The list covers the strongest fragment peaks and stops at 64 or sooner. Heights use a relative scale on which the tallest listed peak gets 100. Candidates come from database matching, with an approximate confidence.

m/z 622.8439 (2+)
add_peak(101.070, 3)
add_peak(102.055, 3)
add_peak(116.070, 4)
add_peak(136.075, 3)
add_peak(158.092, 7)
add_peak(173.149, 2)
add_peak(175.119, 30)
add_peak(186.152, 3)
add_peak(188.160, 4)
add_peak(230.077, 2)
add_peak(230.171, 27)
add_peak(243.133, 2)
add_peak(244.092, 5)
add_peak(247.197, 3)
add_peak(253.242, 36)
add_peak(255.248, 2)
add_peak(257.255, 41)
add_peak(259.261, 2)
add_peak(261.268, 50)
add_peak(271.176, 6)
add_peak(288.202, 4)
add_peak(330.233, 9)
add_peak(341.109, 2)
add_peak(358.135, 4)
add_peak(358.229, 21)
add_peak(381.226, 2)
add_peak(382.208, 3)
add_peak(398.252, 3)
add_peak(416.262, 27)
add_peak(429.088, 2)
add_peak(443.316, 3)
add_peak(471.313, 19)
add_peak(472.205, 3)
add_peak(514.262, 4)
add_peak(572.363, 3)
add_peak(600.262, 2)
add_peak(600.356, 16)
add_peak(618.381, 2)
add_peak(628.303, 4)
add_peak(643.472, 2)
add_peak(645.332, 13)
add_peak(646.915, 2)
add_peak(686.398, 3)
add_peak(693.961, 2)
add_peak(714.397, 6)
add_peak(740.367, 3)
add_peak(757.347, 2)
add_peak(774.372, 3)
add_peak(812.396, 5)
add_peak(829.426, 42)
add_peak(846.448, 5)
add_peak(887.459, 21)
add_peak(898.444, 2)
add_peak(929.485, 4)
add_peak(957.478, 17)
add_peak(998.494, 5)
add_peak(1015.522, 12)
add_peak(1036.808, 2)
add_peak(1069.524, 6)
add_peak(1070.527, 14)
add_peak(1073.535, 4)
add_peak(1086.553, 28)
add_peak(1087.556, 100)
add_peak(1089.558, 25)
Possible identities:
- (tmt)-QLENDQLR, 0.99
Modified residues: a TMT 6/10/11-plex tag on the N-terminus
Calculated monoisotopic mass: 1243.6724 Da
Share of listed intensity explained: 44%
Protein match: Spectrin alpha (MGAL_10B045158, A0A8B6D810)
Location: 2157-2164
Organism: Mytilus galloprovincialis
Precursor neutral mass: 1243.673 Da
Order taken from the database: none
Peak labels: Imm-Q (101.070) | Imm-E (102.055) | y1-17 (158.092) | y1 (175.119) | cleaved tag (230.171) | y2-17 (271.176) | y2 (288.202) | a1 (330.233) | int(NDQ) (358.135) | b1 (358.229) | y3-18 (398.252) | y3 (416.262) | a2 (443.316) | b2 (471.313) | int(LEND) (472.205) | y4-17 (514.262) | a3 (572.363) | b3 (600.356) | y5-17 (628.303) | y5 (645.332) | b4 (714.397) | y6-17 (757.347) | y6 (774.372) | b5-17 (812.396) | b5 (829.426) | y7 (887.459) | a6 (929.485) | b6 (957.478)

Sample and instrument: The sample is from Mytilus galloprovincialis. Protease for the digest: trypsin. The instrument used was LTQ Orbitrap Elite.